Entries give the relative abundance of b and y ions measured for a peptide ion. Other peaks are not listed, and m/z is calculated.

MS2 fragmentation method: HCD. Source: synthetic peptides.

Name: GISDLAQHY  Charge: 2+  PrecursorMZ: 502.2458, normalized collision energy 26
171.113:261 <b2>,182.081:64 <y1>,258.145:55 <b3>,319.140:143 <y2>,373.172:63 <b4>,373.677:3 <y6²⁺>,417.193:70 <y7²⁺>,447.199:57 <y3>,473.735:12 <y8²⁺>,486.256:37 <b5>
518.236:245 <y4>,557.293:10 <b6>,631.320:178 <y5>,685.352:3 <b7>,746.347:163 <y6>,822.410:11 <b8>,833.379:999 <y7>

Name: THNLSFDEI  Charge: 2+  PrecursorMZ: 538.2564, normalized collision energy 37
132.102:584 <y1>,239.114:999 <b2>,353.157:696 <b3>,376.171:32 <y3>,466.241:301 <b4>,553.273:218 <b5>,700.341:53 <b6>,815.368:205 <b7>

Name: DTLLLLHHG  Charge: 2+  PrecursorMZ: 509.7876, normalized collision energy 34
213.098:917 <y2>,217.082:724 <b2>,288.666:36 <y5²⁺>,330.166:458 <b3>,345.208:121 <y6²⁺>,350.157:732 <y3>,401.750:158 <y7²⁺>,443.250:174 <b4>,463.241:529 <y4>,556.334:54 <b5>
576.325:999 <y5>,689.409:793 <y6>,802.493:321 <y7>

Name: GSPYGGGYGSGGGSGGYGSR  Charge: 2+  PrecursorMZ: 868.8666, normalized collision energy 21
175.119:56 <y1>,242.114:125 <b3>,262.151:45 <y2>,319.172:130 <y3>,405.177:131 <b4>,462.198:153 <b5>,482.236:40 <y4>,519.220:63 <b6>,539.257:46 <y5>,576.241:72 <b7>
596.279:98 <y6>,666.782:35 <y16²⁺>,683.311:54 <y7>,739.305:225 <b8>,740.332:157 <y8>,796.326:56 <b9>,796.840:877 <y18²⁺>,797.354:999 <y9>,854.375:255 <y10>,883.358:91 <b10>
940.380:31 <b11>,941.407:148 <y11>,997.401:23 <b12>,998.429:467 <y12>,1054.422:22 <b13>,1141.454:31 <b14>,1161.492:128 <y13>,1198.476:12 <b15>,1218.513:152 <y14>,1275.535:228 <y15>
1332.556:327 <y16>,1418.561:28 <b17>,1495.620:46 <y17>

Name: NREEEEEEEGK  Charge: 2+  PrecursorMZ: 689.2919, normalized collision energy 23
147.113:260 <y1>,204.134:976 <y2>,333.177:389 <y3>,462.219:340 <y4>,591.262:291 <y5>,658.279:114 <b5>,720.305:112 <y6>,787.322:286 <b6>,849.347:87 <y7>,916.364:519 <b7>
1045.407:576 <b8>,1174.449:999 <b9>,1231.471:266 <b10>

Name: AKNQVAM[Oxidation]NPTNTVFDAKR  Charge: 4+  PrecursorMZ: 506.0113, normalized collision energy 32
175.119:221 <y1>,187.629:188 <y3²⁺>,200.139:179 <b2>,221.624:27 <b4²⁺>,245.143:35 <y4²⁺>,271.158:64 <b5²⁺>,303.214:64 <y2>,306.677:80 <b6²⁺>,314.182:62 <b3>,318.677:192 <y5²⁺>
368.211:51 <y6²⁺>,374.251:301 <y3>,380.195:64 <b7²⁺>,383.540:351 <y10³⁺>,418.735:67 <y7²⁺>,421.554:9 <y11³⁺>,437.216:29 <b8²⁺>,442.241:206 <b4>,470.566:11 <y12³⁺>,475.756:171 <y8²⁺>
489.278:321 <y4>,494.245:18 <y13³⁺>,526.280:214 <y9²⁺>,536.266:14 <b10²⁺>,541.309:216 <b5>,574.807:999 <y10²⁺>,612.346:210 <b6>,631.828:175 <y11²⁺>,636.346:879 <y5>,643.812:22 <b12²⁺>
705.346:50 <y12²⁺>,735.415:186 <y6>,740.864:27 <y13²⁺>,759.382:72 <b7>,790.398:11 <y14²⁺>,836.462:114 <y7>,873.425:71 <b8>,950.505:152 <y8>,1051.553:99 <y9>,1148.606:59 <y10>
1262.649:9 <y11>

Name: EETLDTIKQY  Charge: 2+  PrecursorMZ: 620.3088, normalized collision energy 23
182.081:470 <y1>,259.092:379 <b2>,310.140:346 <y2>,360.140:197 <b3>,438.235:677 <y3>,440.742:35 <y7²⁺>,465.743:14 <b8²⁺>,473.224:63 <b4>,491.266:109 <y8²⁺>,529.772:133 <b9²⁺>
551.319:231 <y4>,555.787:23 <y9²⁺>,588.251:99 <b5>,652.366:445 <y5>,689.299:97 <b6>,767.393:999 <y6>,802.383:151 <b7>,880.477:292 <y7>,930.478:129 <b8>,981.525:572 <y8>
1058.536:249 <b9>,1110.568:14 <y9>